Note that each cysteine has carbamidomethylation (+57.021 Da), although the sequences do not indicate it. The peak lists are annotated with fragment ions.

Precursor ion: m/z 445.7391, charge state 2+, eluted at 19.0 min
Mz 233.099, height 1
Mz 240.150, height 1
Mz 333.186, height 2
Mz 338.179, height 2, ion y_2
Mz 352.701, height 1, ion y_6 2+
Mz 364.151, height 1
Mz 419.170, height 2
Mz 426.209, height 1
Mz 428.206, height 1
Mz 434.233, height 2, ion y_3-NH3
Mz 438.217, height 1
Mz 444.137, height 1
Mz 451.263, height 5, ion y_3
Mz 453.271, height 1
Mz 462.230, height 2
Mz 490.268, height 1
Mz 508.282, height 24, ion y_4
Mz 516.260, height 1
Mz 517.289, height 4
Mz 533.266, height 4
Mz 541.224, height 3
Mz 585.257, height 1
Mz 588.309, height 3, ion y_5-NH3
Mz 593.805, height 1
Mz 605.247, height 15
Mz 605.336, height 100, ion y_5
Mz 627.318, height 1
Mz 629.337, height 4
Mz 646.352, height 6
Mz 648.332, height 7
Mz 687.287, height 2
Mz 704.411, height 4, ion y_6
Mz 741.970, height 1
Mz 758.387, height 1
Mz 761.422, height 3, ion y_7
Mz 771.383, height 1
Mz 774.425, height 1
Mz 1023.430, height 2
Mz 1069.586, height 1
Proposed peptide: EGVPGLYR
Estimated confidence: high
Formula: C40H63N11O12 | Matched intensity: 66% | Backbone bonds with an ion: 6 of 7 | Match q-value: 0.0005

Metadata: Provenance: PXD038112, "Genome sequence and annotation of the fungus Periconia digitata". Species: Periconia digitata. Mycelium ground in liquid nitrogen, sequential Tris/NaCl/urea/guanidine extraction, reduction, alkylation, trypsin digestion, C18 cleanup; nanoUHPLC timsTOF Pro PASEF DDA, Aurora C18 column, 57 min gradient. Sample conditions: strain: Y3 (CNCM I-4278); material: mycelium. The proteins had been digested by trypsin. Note that the instrument was timsTOF Pro.